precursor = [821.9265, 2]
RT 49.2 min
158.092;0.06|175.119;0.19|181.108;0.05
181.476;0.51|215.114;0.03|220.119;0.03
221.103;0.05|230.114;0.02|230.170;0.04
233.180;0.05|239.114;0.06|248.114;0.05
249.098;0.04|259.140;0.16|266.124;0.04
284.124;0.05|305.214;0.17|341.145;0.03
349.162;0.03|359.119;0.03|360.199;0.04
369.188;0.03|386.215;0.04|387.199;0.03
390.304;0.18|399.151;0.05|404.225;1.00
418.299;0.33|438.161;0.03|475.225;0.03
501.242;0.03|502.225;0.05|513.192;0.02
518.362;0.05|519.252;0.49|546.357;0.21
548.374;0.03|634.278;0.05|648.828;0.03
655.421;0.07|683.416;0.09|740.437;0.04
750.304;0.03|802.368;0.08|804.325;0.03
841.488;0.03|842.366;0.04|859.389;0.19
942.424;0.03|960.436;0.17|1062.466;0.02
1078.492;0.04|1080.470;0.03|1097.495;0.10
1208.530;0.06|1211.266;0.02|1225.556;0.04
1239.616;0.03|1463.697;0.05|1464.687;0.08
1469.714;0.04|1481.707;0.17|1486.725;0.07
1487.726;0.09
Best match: (tmtpro)-LQHTGPADDGATR (secure)
Modified residues: a TMTpro tag on the N-terminus
Formula: C62[13C]7H112N20[15N]2O24
Calculated mass: 1641.8395 Da
Explained intensity: 72%
Bond coverage: 10 of 12
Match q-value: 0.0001
Protein match: Plakophilin-4 (Pkp4, Q68FH0)
Position in protein: 496-508
Protein's organism: Mus musculus
Assignments:
158.092;0.06 (y1-NH3)|175.119;0.19 (y1)|181.108;0.05 (unknown)
181.476;0.51 (unknown)|215.114;0.03 (unknown)|220.119;0.03 (unknown)
221.103;0.05 (internal-HT-H2O)|230.114;0.02 (internal-GAT)|230.170;0.04 (unknown)
233.180;0.05 (unknown)|239.114;0.06 (internal-HT)|248.114;0.05 (unknown)
249.098;0.04 (unknown)|259.140;0.16 (y2-NH3)|266.124;0.04 (internal-QH)
284.124;0.05 (internal-PAD)|305.214;0.17 (tag ion)|341.145;0.03 (internal-GPAD)
349.162;0.03 (unknown)|359.119;0.03 (internal-ADDG)|360.199;0.04 (unknown)
369.188;0.03 (unknown)|386.215;0.04 (y4-H2O)|387.199;0.03 (y4-NH3)
390.304;0.18 (a1)|399.151;0.05 (internal-PADD)|404.225;1.00 (y4)
418.299;0.33 (b1)|438.161;0.03 (unknown)|475.225;0.03 (unknown)
501.242;0.03 (y5-H2O)|502.225;0.05 (y5-NH3)|513.192;0.02 (unknown)
518.362;0.05 (a2)|519.252;0.49 (y5)|546.357;0.21 (b2)
548.374;0.03 (unknown)|634.278;0.05 (y6)|648.828;0.03 (b10++)
655.421;0.07 (a3)|683.416;0.09 (b3)|740.437;0.04 (unknown)
750.304;0.03 (unknown)|802.368;0.08 (y8)|804.325;0.03 (unknown)
841.488;0.03 (b5)|842.366;0.04 (y9-NH3)|859.389;0.19 (y9)
942.424;0.03 (y10-H2O)|960.436;0.17 (y10)|1062.466;0.02 (unknown)
1078.492;0.04 (unknown)|1080.470;0.03 (y11-NH3)|1097.495;0.10 (y11)
1208.530;0.06 (y12-NH3)|1211.266;0.02 (unknown)|1225.556;0.04 (y12)
1239.616;0.03 (unknown)|1463.697;0.05 (unknown)|1464.687;0.08 (unknown)
1469.714;0.04 (unknown)|1481.707;0.17 (unknown)|1486.725;0.07 (unknown)
1487.726;0.09 (unknown)

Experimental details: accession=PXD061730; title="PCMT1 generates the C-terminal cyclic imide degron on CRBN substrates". Species listed for the study: Homo sapiens and Mus musculus. Conditions of this sample: run type: fraction series; material: hippocampus; tmt channels: wild type and Crbn knockout mice (4 each); fraction: 14. The proteins had been digested by trypsin. Spectra from Orbitrap Eclipse, fragmentation method HCD.